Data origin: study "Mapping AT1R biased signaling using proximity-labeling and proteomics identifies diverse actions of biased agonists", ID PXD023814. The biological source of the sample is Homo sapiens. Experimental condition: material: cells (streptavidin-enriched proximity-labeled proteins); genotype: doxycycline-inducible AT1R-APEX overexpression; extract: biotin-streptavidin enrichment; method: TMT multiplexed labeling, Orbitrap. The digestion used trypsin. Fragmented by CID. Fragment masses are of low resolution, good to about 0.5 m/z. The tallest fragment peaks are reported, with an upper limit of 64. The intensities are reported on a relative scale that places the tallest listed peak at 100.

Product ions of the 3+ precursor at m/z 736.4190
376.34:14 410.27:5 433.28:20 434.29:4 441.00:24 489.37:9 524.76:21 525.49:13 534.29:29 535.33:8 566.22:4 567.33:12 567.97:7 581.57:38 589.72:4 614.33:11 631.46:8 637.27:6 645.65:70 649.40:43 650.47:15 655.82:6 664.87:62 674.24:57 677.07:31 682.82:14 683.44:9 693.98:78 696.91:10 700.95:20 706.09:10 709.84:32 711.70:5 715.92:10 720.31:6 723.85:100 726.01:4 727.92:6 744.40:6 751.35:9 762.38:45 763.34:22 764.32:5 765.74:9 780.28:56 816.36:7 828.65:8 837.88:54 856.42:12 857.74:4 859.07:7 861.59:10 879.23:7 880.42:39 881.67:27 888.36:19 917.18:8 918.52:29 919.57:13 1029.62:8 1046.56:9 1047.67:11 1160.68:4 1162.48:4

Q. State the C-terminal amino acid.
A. It is lysine (K).

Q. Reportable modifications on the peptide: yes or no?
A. Yes. Modification(s): a TMT 6/10/11-plex tag on the N-terminus and a TMT 6/10/11-plex tag on K17.

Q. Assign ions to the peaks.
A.
376.34,y1 or b5++
433.28,y2
434.29,y2 isotope
441.00,b6++
489.37,b7++
524.76,b8++
534.29,y3
535.33,y3 isotope
581.57,b9++
614.33,b4
645.65,b10++
649.40,y4
650.47,y4 isotope
664.87,y11++ or b11-H2O++
674.24,b11++
723.85,b12++
744.40,y5-H2O
751.35,b5
762.38,y5
763.34,y5 isotope
780.28,b13++
828.65,b14-H2O++
837.88,b14++
861.59,y6
880.42,b6
888.36,b15++
918.52,y7
919.57,y7 isotope
1046.56,y8

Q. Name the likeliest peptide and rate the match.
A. [+229.1629]-ELAAHEPAIQGVLDTGK[+229.1629] - almost certain

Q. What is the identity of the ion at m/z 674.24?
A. The ion b11++ gives the peak at m/z 674.24; it corresponds to the first 11 residues (ELAAHEPAIQG), charge 2+.